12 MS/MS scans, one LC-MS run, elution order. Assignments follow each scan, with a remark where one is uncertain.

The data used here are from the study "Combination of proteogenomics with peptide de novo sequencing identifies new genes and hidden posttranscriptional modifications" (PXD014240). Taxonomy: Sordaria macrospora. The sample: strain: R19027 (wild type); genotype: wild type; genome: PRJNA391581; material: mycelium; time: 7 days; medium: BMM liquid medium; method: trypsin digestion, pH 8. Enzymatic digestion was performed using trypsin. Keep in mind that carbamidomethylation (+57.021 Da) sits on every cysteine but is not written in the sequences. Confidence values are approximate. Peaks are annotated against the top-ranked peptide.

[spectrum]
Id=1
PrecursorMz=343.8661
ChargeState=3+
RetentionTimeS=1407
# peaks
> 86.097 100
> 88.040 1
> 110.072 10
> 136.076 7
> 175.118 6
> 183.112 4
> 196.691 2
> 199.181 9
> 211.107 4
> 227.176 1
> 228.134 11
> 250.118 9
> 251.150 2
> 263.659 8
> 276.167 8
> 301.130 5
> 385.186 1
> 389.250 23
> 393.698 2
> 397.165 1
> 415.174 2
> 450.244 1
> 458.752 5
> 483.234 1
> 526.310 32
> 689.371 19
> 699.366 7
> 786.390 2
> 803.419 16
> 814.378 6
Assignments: none made
Putative peptide: no confident match

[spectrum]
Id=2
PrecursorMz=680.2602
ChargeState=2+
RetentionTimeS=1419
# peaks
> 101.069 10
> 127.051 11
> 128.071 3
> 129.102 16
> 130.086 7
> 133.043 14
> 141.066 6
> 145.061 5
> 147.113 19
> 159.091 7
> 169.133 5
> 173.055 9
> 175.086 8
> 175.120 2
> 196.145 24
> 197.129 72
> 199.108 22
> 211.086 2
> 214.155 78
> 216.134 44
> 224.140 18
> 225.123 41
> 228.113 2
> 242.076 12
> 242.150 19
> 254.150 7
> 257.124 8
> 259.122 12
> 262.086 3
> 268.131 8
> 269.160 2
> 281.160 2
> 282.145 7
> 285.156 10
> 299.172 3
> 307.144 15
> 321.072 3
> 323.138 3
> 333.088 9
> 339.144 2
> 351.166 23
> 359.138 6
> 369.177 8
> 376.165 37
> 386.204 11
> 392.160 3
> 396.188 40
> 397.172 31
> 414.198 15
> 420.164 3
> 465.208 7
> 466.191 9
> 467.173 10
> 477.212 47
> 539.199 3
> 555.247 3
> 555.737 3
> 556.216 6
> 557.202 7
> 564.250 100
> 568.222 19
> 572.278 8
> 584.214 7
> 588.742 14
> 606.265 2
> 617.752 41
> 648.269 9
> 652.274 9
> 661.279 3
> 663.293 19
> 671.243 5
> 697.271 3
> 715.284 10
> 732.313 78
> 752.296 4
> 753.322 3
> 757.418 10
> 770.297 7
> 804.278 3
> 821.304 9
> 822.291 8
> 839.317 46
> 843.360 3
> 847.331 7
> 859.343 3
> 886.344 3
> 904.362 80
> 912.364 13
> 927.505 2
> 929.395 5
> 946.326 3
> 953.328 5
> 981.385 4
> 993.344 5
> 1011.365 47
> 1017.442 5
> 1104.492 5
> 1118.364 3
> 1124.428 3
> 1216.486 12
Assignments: none made
Putative peptide: not identified

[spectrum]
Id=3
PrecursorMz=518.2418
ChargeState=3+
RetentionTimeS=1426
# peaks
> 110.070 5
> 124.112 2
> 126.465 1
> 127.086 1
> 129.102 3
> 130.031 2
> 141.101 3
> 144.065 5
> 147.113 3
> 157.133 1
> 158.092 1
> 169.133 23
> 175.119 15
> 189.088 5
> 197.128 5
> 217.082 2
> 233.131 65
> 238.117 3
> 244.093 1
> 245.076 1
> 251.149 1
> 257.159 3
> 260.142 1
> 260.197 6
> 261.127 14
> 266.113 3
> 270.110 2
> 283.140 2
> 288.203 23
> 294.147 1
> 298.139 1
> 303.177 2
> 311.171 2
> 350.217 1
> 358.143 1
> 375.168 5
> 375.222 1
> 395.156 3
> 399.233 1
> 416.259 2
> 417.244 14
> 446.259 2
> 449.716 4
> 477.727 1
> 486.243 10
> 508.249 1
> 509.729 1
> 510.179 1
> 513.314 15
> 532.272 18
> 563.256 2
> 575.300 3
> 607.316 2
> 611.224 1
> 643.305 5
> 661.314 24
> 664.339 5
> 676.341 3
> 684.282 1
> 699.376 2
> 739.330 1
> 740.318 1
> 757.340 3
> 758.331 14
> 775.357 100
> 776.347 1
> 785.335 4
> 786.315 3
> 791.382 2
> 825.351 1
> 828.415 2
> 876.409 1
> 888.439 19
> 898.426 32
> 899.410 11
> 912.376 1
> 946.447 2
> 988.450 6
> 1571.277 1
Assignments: {"y1": 175.119, "y2": 288.203, "y3": 417.244, "y4": 532.272, "y5": 661.314, "y1-NH3": 158.092, "y3-H2O": 399.233, "y5-H2O": 643.305}
Putative peptide: M[Oxidation]MEEARKEDELR
Conf.: uncertain, 50%
Close rivals: MM[Oxidation]EEARKEDELR [outside chance, 35%]
These differ only in where the modification sits.
From protein: Nucleolar complex protein 2 (SMACR_04961, A0A8S9A2B2)
Location: 730-741
Species: Sordaria macrospora
Looks chimeric with: LAEHGVGPDTEADLK (3+, m/z 517.93): y1 147.113, y2 260.197, y3 375.222, y4 446.259, b5 508.249, y5 575.300, b6 607.316, b7 664.339, y7 791.382

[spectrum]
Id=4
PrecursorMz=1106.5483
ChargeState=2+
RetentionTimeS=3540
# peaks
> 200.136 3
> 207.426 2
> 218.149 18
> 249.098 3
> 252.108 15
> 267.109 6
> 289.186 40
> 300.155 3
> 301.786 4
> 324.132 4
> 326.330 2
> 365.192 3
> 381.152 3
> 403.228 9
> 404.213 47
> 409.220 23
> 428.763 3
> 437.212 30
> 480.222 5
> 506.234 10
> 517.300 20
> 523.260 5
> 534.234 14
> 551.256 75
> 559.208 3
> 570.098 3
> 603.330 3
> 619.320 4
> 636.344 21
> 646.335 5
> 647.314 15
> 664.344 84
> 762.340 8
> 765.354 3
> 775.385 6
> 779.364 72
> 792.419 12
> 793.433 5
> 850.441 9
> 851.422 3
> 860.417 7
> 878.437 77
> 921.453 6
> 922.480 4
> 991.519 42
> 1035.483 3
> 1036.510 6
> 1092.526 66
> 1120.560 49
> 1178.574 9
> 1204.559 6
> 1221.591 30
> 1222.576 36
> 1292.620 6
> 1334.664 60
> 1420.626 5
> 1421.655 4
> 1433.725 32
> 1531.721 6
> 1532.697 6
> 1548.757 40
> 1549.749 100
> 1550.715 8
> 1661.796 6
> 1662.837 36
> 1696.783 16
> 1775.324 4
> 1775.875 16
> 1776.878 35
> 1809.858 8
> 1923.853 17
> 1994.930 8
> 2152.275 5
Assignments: none made
Putative peptide: unknown
A peptide near this m/z would explain some peaks: LGEHNIDVLEGNEQFINAAK (2+, m/z 1106.05): y2 218.149, y3 289.186, b3 300.155, y4 403.228, b4 437.212, b5 551.256, b6 664.344, b7 779.364, b8 878.437, b9 991.519, b10 1120.560

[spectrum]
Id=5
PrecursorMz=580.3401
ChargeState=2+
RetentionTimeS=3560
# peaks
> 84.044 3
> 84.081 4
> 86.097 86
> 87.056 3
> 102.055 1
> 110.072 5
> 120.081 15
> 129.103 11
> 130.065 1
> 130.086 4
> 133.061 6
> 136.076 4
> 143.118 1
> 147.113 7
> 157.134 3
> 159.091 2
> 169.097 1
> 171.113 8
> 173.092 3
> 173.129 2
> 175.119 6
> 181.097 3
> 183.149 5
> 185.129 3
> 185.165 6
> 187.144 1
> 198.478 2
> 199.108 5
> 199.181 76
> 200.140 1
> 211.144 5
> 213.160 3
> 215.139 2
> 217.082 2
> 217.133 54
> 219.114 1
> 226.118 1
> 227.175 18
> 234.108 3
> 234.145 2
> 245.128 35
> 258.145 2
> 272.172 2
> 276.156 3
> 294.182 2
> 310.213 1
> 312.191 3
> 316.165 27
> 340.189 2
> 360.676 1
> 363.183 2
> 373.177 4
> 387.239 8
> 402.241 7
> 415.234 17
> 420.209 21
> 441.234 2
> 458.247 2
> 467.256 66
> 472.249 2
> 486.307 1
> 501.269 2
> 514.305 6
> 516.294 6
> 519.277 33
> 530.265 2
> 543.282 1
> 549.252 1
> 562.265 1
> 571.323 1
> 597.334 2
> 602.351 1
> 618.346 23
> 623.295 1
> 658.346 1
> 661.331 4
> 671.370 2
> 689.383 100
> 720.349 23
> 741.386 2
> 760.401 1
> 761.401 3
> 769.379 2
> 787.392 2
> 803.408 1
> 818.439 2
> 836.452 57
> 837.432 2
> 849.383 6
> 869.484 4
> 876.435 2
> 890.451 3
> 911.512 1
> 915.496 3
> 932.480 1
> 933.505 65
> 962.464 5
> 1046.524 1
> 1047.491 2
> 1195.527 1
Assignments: none made
Putative peptide: none found

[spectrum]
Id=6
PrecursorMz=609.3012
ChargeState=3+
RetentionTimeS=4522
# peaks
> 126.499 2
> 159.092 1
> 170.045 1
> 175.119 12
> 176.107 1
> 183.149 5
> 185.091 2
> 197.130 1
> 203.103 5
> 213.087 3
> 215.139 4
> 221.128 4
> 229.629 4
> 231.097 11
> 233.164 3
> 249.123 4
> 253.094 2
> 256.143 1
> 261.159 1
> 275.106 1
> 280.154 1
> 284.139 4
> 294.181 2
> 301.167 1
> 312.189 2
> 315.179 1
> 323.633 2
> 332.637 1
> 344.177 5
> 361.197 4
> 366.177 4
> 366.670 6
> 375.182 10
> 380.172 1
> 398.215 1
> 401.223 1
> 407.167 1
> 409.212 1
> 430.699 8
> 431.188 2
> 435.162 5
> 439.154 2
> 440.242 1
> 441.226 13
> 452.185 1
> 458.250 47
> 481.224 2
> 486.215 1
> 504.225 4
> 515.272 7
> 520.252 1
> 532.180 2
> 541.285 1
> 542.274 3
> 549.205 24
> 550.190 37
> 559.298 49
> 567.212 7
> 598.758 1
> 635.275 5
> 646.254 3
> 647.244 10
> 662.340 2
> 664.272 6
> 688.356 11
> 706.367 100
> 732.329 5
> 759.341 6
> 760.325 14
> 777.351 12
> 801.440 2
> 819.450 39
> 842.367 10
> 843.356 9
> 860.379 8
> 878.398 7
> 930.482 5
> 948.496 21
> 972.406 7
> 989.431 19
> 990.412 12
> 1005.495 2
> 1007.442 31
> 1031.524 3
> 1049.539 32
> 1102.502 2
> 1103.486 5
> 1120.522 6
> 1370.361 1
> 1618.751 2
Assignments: none made
Putative peptide: unidentified

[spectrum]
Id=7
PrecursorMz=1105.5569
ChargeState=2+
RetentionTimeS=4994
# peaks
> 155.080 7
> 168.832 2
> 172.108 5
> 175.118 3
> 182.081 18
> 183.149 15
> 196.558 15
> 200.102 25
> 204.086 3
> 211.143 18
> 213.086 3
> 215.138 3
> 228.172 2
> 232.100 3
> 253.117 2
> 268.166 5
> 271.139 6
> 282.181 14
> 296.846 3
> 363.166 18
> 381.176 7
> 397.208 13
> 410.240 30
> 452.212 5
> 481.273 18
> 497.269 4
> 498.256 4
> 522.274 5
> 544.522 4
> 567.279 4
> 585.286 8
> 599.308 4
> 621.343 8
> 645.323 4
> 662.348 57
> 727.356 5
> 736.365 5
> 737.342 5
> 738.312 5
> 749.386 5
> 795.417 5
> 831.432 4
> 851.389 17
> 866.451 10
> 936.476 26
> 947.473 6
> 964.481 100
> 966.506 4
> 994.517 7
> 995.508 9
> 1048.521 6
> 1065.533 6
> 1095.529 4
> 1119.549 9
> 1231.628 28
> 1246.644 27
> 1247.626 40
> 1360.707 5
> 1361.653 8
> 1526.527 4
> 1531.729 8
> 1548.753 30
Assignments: none made
Putative peptide: unidentified

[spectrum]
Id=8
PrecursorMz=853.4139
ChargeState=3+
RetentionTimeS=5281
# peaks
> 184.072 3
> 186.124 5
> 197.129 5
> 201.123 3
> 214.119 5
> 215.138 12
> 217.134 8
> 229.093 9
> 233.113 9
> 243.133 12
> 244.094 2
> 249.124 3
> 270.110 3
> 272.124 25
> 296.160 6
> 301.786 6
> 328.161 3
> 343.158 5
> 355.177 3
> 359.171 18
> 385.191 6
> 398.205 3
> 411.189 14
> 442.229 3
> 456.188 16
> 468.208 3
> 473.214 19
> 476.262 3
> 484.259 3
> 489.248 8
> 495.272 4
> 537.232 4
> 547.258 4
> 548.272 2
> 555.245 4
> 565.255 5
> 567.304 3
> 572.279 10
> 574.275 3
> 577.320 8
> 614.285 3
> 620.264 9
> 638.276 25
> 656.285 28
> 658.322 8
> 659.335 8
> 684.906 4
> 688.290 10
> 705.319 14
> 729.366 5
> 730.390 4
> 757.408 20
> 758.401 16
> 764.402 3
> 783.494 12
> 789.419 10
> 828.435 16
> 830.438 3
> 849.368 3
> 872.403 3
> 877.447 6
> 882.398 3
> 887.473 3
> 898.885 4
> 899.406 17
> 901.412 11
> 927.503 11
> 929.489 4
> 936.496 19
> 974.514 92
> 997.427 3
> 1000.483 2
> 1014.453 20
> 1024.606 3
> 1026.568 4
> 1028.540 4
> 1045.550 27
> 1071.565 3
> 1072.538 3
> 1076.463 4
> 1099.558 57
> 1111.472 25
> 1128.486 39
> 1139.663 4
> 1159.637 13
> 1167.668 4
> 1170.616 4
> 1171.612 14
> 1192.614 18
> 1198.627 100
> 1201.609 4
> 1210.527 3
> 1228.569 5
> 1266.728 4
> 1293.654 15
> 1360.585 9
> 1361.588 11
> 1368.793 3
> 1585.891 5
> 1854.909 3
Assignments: none made
Putative peptide: unassigned

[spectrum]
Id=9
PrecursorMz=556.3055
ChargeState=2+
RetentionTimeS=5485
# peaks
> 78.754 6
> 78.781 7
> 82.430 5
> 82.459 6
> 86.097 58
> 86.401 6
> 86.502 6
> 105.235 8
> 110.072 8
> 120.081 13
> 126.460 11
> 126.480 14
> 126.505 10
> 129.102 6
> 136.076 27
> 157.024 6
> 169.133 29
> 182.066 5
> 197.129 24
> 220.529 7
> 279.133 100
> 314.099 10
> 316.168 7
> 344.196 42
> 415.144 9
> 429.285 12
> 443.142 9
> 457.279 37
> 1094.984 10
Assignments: none made
Putative peptide: unassigned

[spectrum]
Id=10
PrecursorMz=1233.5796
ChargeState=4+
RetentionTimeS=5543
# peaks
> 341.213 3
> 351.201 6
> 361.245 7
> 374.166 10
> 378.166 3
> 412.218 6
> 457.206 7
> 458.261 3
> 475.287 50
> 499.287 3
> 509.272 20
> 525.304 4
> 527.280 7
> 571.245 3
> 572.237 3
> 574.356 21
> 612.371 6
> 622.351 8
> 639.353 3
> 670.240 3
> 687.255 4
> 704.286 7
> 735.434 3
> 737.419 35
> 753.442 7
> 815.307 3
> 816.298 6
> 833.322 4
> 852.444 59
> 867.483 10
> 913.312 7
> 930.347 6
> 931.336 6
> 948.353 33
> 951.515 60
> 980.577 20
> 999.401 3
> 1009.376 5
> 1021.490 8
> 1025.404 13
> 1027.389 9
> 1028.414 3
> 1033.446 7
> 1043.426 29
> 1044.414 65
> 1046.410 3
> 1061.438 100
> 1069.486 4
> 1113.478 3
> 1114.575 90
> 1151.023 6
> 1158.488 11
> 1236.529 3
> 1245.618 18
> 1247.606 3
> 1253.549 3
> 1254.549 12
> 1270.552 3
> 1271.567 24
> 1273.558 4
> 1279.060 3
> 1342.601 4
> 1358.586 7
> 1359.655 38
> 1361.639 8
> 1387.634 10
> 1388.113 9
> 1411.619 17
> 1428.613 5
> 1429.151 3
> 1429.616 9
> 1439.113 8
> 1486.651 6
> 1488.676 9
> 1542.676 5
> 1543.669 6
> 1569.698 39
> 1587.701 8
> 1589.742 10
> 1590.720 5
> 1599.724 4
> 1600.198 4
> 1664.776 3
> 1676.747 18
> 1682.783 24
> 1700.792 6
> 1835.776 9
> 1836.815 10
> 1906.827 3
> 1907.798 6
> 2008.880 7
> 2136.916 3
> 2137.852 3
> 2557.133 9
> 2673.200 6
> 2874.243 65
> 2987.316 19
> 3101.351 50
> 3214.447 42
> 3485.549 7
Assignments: none made
Putative peptide: none found

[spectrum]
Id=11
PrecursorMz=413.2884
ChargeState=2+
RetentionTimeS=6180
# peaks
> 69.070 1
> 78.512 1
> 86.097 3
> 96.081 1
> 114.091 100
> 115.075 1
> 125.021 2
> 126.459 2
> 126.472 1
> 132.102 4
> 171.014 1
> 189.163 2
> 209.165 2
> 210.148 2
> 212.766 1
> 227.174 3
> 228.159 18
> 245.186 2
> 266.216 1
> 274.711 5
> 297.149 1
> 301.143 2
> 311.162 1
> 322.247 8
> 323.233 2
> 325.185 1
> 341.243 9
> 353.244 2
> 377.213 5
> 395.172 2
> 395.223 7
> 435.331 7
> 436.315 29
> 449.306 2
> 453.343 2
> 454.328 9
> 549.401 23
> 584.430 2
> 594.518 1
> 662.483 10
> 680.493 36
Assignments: {"L/I immonium": 86.097}
Putative peptide: LPLARKK
Conf.: outside chance, 30%

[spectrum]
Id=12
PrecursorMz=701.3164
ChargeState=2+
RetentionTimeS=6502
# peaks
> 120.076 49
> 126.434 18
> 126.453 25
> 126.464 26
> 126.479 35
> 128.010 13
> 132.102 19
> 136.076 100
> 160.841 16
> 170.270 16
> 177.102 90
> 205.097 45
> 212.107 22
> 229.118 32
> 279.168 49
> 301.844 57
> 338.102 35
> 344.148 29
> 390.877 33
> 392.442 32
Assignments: none made
Putative peptide: no confident match